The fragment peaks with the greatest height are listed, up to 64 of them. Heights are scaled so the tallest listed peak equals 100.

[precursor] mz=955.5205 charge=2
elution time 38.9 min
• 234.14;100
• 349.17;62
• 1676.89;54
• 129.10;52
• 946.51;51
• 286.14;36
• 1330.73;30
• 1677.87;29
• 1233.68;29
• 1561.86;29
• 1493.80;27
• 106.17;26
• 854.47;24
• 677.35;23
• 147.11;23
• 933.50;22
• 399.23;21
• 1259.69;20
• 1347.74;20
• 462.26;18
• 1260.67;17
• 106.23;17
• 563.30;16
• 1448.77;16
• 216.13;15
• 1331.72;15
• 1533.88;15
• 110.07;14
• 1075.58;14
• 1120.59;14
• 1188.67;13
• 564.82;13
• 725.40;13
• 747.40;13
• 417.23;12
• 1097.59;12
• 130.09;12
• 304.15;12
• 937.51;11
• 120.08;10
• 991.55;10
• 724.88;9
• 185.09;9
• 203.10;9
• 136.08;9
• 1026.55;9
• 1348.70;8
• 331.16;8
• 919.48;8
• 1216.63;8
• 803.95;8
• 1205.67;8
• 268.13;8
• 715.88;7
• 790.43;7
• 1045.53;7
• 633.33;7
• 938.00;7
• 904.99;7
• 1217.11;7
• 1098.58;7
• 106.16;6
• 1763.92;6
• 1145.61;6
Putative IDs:
#1 TTTLYAALREINTIDSK (secure)
PTMs: none; Molecular formula: C83H140N22O29; Mass error: +5.6 ppm; Organism: Akkermansia muciniphila; Neutral mass: 1909.026 Da; Residues the ladder does not order: none
Annotated peaks:
234.14,y2
349.17,y3
1676.89,b15
129.10,y1-H2O
946.51,precursor-H2O^2
286.14,b3-H2O
1330.73,y12
1233.68,b11
1561.86,b14
1493.80,y13
854.47,y15^2
677.35,y6
147.11,y1
399.23,b4-H2O
1259.69,y11
1347.74,b12
462.26,y4
563.30,y5
1448.77,b13
216.13,y2-H2O
1075.58,y9
1120.59,b10
1188.67,y10
747.40,y13^2
417.23,b4
130.09,y1-NH3
304.15,b3
991.55,b9
724.88,b13^2
185.09,b2-H2O
203.10,b2
136.08,imm Y
331.16,y3-H2O
919.48,y8
803.95,y14^2
715.88,b13-H2O^2
790.43,y7
633.33,b6-H2O
904.99,y16^2
1763.92,b16

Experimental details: Species: Akkermansia muciniphila ATCC BAA-835. Conditions of this sample: strain: MucT (ATCC BAA-835); material: cells; medium: basal medium; treatment: vehicle control; time: 21 h. Peptides were produced with trypsin as the protease. Tandem mass spectra were obtained on Orbitrap Exploris 480 by means of HCD fragmentation.